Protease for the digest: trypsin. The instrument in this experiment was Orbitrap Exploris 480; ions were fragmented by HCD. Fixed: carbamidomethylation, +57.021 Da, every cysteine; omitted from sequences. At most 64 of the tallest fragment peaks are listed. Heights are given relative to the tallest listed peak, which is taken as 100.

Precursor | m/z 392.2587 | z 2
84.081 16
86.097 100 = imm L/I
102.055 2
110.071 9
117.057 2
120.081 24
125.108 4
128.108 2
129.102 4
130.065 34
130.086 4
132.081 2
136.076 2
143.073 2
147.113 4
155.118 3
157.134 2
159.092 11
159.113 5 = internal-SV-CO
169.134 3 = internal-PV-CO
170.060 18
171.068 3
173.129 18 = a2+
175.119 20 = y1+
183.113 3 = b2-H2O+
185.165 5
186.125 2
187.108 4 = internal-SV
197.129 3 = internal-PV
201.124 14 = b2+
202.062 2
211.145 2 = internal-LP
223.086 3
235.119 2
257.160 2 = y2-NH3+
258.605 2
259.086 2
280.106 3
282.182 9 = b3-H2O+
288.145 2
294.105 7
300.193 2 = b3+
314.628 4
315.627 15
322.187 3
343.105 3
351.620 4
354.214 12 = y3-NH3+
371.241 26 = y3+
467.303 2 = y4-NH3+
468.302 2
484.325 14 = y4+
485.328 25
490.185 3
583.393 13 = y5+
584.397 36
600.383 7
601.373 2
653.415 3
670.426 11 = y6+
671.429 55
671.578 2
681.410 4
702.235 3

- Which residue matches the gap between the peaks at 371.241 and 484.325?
  For a gap of 113.084, the match is leucine or isoleucine (L/I), with residue mass 113.084.

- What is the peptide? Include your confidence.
  LSVLPVR (secure, 99%)

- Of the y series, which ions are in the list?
  y1, y3, y4, y5 and y6.

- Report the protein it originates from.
  Small ribosomal subunit protein uS5 (RpS2, Q5UAP3), residues 150 to 156.